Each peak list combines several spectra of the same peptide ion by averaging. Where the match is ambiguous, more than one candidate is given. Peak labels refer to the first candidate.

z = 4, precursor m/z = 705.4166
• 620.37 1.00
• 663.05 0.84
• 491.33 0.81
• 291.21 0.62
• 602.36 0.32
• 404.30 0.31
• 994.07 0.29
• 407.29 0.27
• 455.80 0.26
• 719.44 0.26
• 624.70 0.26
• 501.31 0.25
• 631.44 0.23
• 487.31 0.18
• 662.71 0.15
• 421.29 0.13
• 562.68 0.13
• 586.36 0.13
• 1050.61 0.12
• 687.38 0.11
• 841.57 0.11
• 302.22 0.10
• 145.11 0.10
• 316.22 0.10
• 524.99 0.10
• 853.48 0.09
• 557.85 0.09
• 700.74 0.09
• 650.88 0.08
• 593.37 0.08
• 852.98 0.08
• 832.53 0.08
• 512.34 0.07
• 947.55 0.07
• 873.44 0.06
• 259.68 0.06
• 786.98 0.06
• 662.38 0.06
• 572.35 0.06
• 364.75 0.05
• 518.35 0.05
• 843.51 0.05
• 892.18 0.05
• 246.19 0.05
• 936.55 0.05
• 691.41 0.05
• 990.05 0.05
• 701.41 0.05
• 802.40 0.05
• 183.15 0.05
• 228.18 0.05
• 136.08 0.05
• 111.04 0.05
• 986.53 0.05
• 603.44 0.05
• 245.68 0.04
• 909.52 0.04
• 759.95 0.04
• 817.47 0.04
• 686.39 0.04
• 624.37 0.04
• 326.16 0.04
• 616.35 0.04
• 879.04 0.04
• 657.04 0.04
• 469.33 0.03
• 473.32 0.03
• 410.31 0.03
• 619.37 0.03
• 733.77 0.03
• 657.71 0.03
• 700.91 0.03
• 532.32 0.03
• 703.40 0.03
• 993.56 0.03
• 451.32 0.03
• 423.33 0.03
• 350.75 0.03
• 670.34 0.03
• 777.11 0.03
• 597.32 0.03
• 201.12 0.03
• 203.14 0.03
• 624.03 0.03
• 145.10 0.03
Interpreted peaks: y1 +K[iTRAQ4plex] at 291.21 | y2 +I at 404.30 | y3 +S at 491.33 | y4 +E at 620.37 | y5 +V at 719.44 | y6 +L at 832.53 | y7 +D at 947.55 | y11++ at 759.95 | y12++ +D at 817.47 | y13++ +A at 852.98 | y14++ +L at 909.52 | b2 +[iTRAQ4plex]-TK[iTRAQ4plex] at 518.35 | b2++ at 259.68 | b3 +L at 631.44 | b3++ at 316.22 | b4++ +P at 364.75 | b5 +I at 841.57 | b5++ at 421.29 | b6++ +C[Carbamidomethyl] at 501.31 | b7++ +L at 557.85 | b8++ +A at 593.37 | b9++ +D at 650.88 | b10++ +K[iTRAQ4plex] at 786.98 | b10+++ at 524.99 | b11++ +L at 843.51 | b11+++ at 562.68 | b12++ +A at 879.04 | b12+++ at 586.36 | b13++ +D at 936.55 | b13+++ at 624.70 | b14++ +D at 994.07 | b14+++ at 663.05 | b15++ +L at 1050.61 | b15+++ at 700.74 | b16+++ +V at 733.77 | y3-H2O at 473.32 | y4-H2O at 602.36 | a3 at 603.44 | precursor-H2O++++ at 700.91 | int(SI) at 201.12 | int(LADK[iTRAQ4plex]) at 572.35 | tag ion at 145.11 | y13++ M+1 at 853.48
Ranking:
- [iTRAQ4plex]-TK[iTRAQ4plex]LPIC[Carbamidomethyl]LADK[iTRAQ4plex]LADDLVESIK[iTRAQ4plex] [0.99]
Calculated mass: 2817.6373 Da
Matched intensity: 75%
Cleavages seen: 18 of 19

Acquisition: The biological source of the sample is Plasmodium falciparum. Peptide fragmentation: HCD.